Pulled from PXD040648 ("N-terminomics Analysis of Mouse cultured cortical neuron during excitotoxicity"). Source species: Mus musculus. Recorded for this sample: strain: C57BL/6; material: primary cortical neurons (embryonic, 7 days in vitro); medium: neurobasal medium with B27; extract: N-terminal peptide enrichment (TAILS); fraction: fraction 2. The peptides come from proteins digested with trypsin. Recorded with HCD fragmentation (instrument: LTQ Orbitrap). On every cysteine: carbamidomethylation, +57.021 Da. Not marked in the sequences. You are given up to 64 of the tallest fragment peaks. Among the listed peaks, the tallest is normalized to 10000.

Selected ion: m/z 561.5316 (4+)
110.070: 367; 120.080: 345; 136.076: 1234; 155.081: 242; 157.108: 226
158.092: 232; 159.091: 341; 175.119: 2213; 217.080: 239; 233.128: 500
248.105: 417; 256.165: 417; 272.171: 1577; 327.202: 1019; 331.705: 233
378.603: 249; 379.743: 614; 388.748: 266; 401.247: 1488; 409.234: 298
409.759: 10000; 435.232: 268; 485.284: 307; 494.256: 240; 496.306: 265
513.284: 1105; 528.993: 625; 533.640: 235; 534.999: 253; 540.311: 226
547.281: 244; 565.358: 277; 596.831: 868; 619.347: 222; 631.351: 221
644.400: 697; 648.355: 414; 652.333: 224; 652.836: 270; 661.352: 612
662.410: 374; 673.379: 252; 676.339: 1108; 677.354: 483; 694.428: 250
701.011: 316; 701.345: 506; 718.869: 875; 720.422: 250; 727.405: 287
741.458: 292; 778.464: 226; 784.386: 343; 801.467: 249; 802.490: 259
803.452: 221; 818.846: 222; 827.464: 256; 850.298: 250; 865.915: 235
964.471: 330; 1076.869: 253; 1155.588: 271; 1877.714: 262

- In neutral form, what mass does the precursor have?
  2242.097 Da, i.e. (m/z − 1.00728) × 4.

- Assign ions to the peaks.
  175.119  y1+ +R
409.234  y3+ +PH
565.358  y4+ +K[+28.0313]
409.759  y6++ +PR
596.831  y10++
661.352  y11++ +E
718.869  y12++ +D
784.386  y13++ +M
865.915  y14++ +Y
256.165  b2+ +[+28.0313]-VQ
327.202  b3+ +A
513.284  b4+ +W
676.339  b5+ +Y
157.108  y1-H2O+
158.092  y1-NH3+
401.247  y6-NH3++
652.836  y11-NH3++
485.284  a4+
648.355  a5+
644.400  internal PRK[+28.0313]PH
110.070  H immonium
136.076  Y immonium
159.091  W immonium

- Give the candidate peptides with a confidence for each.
  1. [+28.0313]-VQAWYMDESTADPRK[+28.0313]PHR (90%)

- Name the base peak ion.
  The m/z 409.759 peak is y6++, meaning the last 6 residues (PRKPHR), charge 2+.

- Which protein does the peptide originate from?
  Acireductone dioxygenase (Adi1, Q99JT9), residues 2 to 19.